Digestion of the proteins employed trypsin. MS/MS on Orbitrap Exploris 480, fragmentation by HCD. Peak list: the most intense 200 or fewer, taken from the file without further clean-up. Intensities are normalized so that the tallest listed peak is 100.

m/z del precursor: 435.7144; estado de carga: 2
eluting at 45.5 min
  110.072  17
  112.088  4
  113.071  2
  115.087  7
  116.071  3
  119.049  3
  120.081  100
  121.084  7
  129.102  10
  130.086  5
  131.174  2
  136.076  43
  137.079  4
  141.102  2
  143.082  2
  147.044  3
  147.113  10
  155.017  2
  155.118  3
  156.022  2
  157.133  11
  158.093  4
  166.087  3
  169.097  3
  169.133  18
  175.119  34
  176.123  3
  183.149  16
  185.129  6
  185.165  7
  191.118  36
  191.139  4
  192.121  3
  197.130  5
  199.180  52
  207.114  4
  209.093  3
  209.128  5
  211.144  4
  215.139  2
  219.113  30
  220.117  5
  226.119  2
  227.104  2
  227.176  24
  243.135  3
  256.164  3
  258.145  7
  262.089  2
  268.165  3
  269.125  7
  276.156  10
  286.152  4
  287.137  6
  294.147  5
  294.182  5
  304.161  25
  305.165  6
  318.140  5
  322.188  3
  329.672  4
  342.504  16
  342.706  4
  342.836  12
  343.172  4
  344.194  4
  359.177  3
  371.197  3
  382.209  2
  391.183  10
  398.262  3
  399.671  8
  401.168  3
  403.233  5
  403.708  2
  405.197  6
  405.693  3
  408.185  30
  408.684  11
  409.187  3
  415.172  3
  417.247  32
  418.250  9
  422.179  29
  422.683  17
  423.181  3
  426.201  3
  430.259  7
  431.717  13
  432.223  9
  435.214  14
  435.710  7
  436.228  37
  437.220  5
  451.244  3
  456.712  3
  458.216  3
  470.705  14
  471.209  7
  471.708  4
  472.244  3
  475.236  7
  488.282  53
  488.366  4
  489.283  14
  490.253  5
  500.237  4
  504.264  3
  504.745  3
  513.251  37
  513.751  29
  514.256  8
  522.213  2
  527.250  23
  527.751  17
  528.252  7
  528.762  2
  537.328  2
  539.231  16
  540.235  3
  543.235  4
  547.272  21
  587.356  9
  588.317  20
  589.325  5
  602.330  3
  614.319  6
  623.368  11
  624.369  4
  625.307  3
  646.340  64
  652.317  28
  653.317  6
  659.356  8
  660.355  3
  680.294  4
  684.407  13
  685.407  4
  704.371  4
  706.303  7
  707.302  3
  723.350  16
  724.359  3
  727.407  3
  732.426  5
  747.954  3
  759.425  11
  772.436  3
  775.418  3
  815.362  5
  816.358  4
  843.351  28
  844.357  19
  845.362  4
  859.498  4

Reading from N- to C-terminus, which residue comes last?
K (lysine).

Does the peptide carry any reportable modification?
Yes. Present: oxidation on M6.

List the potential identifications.
FALMNM(ox)K, confident, 99%

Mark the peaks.
120.08 immonium F; 121.08 immonium F 13C; 129.10 y1-H2O; 130.09 y1-NH3; 147.11 y1; 191.12 a2; 192.12 a2 13C; 219.11 b2; 220.12 b2 13C; 294.15 y2; 344.19 y3-CH4SO; 359.18 internal LMN; 408.19 y3; 409.19 y3 13C; 475.24 y4-CH4SO; 522.21 y4-NH3; 539.23 y4; 540.24 y4 13C; 588.32 y5-CH4SO; 589.33 y5-CH4SO 13C; 652.32 y5; 653.32 y5 13C; 659.36 y6-CH4SO; 660.36 y6-CH4SO 13C; 706.30 b6-H2O; 707.30 b6-H2O 13C; 723.35 y6; 724.36 y6 13C

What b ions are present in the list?
b2.

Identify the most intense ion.
The peak at m/z 120.081 is assigned to immonium F, which represents the immonium ion of phenylalanine.

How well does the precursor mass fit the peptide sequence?
We calculate m/z 435.7142, so the error is +0.4 ppm.